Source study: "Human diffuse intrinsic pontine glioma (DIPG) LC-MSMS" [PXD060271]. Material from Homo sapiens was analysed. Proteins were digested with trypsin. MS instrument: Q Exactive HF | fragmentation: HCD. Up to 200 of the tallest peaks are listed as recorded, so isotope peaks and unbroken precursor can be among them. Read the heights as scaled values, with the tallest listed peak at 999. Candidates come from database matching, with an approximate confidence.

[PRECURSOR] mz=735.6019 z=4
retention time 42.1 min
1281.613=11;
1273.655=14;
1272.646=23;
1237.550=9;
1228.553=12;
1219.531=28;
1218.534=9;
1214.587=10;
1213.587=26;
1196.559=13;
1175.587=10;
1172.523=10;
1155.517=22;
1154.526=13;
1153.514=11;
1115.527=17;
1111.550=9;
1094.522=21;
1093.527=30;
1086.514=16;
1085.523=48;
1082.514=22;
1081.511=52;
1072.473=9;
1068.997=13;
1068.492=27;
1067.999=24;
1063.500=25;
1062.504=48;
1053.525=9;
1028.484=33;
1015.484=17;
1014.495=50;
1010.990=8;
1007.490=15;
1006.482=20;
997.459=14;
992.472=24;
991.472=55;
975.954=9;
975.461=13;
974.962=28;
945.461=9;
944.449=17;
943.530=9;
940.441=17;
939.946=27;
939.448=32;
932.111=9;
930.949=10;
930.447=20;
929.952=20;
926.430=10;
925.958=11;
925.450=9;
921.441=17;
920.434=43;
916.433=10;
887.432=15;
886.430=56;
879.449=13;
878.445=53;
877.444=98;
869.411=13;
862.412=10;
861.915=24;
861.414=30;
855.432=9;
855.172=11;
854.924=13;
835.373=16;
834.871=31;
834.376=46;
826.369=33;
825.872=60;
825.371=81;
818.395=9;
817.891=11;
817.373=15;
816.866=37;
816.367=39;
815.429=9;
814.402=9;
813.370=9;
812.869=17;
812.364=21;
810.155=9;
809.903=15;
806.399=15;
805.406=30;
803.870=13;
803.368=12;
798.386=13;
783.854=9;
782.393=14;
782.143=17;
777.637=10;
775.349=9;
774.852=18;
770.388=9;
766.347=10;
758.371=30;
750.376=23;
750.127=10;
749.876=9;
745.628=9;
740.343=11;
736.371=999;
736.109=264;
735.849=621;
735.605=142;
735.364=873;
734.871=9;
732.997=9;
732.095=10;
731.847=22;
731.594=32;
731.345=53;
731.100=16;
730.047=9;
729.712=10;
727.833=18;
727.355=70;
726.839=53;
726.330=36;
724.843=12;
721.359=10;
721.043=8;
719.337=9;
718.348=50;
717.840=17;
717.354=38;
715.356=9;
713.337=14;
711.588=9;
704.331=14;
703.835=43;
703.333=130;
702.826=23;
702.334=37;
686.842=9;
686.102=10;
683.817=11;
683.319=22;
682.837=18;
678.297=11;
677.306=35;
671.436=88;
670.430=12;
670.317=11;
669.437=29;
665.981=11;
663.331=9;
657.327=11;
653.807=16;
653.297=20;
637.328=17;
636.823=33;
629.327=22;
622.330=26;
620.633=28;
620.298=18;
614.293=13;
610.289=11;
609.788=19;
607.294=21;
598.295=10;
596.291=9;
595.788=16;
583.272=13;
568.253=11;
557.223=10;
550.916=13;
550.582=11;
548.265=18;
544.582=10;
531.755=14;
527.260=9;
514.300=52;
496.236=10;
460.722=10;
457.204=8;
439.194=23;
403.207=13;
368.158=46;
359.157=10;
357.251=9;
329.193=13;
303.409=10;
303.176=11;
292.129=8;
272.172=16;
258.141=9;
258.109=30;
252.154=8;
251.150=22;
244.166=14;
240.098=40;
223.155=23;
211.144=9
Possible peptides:
#1 IREEELC[+71.0371]HHSSSSTPLAADKESQGEK (likely, 70%)
Measured neutral mass: 2938.378 Da
Peak assignments: 548.27 -> y5, 677.31 -> y6, 805.41 -> y7, 403.21 -> y7(2+), 920.43 -> y8, 460.72 -> y8(2+), 991.47 -> y9, 496.24 -> y9(2+), 1062.50 -> y10, 531.76 -> y10(2+), 1175.59 -> y11, 1272.65 -> y12, 636.82 -> y12(2+), 817.89 -> y16(2+), 861.41 -> y17(2+), 929.95 -> y18(2+), 620.30 -> y18(3+), 665.98 -> y19(3+), 657.33 -> b5, 944.45 -> b7, 1081.51 -> b8, 609.79 -> b9(2+), 653.30 -> b10(2+), 740.34 -> b12(2+), 783.85 -> b13(2+), 834.38 -> b14(2+), 939.45 -> b16(2+), 974.96 -> b17(2+), 1068.00 -> b19(2+), 1196.56 -> b21(2+), 258.14 -> y2-18, 926.43 -> b7-18, 774.85 -> b13-18(2+), 825.37 -> b14-18(2+), 629.33 -> a5, 731.10 -> precursor-18(4+), 731.35 -> precursor-17(4+), 735.61 -> precursor(4+), 258.11 -> int AAD, 610.29 -> b9(2+) iso1, 620.63 -> y18(3+) iso1, 637.33 -> y12(2+) iso1, 731.59 -> precursor-17(4+) iso1, 731.85 -> precursor-17(4+) iso2, 732.10 -> precursor-17(4+) iso3, 775.35 -> b13-18(2+) iso1, 818.40 -> y16(2+) iso1, 825.87 -> b14-18(2+) iso1, 826.37 -> b14-18(2+) iso2, 834.87 -> b14(2+) iso1, 835.37 -> b14(2+) iso2, 861.92 -> y17(2+) iso1, 862.41 -> y17(2+) iso2, 921.44 -> y8 iso1, 930.45 -> y18(2+) iso1, 930.95 -> y18(2+) iso2, 939.95 -> b16(2+) iso1, 940.44 -> b16(2+) iso2, 975.46 -> b17(2+) iso1, 975.95 -> b17(2+) iso2, 992.47 -> y9 iso1, 1063.50 -> y10 iso1, 1068.49 -> b19(2+) iso1, 1069.00 -> b19(2+) iso2, 1082.51 -> b8 iso1, 1273.66 -> y12 iso1